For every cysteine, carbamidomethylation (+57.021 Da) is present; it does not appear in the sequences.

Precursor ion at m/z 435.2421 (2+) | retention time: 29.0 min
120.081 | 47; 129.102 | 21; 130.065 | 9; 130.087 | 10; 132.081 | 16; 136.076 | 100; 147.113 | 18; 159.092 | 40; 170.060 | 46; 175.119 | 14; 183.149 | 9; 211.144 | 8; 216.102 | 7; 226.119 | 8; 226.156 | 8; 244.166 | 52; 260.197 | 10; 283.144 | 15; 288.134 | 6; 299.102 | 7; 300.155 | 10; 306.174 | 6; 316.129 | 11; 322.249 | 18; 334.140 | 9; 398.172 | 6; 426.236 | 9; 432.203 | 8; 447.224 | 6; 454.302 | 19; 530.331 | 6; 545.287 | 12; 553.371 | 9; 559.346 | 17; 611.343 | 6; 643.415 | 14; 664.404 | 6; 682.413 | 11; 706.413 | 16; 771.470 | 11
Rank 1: YFDALLK (confident)
Monoisotopic mass: 868.4695 Da | Error: +0.2 ppm | Explained intensity: 45% | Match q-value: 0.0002 | Observed mass: 868.470 Da | Order not shown by the fragments: D3-L5
Peak identities: {"120.08": "immonium F", "129.10": "y1-H2O", "130.09": "y1-NH3", "136.08": "immonium Y", "147.11": "y1", "260.20": "y2", "283.14": "a2", "300.16": "int(DAL)", "334.14": "int(FDA)", "398.17": "a3", "426.24": "prec-H2O++", "447.22": "int(FDAL)", "559.35": "y5", "706.41": "y6"}

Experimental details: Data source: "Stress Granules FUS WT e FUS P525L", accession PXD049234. Species sampled: Homo sapiens. Sample details: material: stress granule immunoprecipitate; genotype: FUS P525L; treatment: anti-GFP pull-down (GFP-G3BP1); stress: sodium arsenite 0.5 mM. Digest: trypsin. Acquired on Orbitrap Exploris 480 with HCD.